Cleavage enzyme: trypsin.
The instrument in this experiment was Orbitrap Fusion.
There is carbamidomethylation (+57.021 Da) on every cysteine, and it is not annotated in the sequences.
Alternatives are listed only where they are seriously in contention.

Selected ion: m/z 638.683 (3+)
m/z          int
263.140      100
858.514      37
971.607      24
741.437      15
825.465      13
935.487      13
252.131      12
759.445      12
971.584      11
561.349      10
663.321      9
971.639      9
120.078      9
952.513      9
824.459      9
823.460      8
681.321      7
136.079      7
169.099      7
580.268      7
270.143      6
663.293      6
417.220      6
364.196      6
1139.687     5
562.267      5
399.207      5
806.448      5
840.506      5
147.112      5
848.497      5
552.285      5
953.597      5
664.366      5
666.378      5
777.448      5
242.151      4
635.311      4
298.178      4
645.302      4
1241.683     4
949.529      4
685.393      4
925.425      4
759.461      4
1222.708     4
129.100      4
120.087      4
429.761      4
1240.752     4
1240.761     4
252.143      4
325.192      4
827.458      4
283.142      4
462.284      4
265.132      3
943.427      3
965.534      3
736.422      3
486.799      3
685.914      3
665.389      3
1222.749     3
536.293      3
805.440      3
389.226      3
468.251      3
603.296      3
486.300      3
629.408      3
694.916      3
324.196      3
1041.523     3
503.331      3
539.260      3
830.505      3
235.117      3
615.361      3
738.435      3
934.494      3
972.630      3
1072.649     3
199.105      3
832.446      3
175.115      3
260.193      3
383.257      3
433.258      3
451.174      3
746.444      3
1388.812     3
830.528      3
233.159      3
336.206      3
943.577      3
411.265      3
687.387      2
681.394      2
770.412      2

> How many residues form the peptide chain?
A total of 17 residues.

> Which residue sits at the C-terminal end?
F (phenylalanine).

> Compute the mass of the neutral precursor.
From (m/z − 1.00728) × 3 we get 1913.027 Da.

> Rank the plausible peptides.
KPHVVPTVLPATFYTPF (almost certain, 99%)

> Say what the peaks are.
120.08 -> imm(F) | 263.14 -> y2 | 270.14 -> internal PAT | 429.76 -> b8^2 | 462.28 -> b4 | 486.30 -> b9^2 | 486.80 -> b9^2 iso1 | 561.35 -> b5 | 681.32 -> internal PATFYT | 685.39 -> b13-H2O^2 | 741.44 -> b7-H2O | 759.45 -> b7 | 830.53 -> a8 | 840.51 -> b8-H2O | 858.51 -> b8 | 953.60 -> b9-H2O | 971.61 -> b9 | 1139.69 -> b11 | 1222.75 -> b12-H2O | 1240.75 -> b12

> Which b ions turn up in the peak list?
b4, b5, b7, b8, b9, b11 and b12.

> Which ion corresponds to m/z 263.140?
mz=263.140; ion=y2; description=the last 2 residues (PF), charge 1+

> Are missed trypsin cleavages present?
Zero missed sites.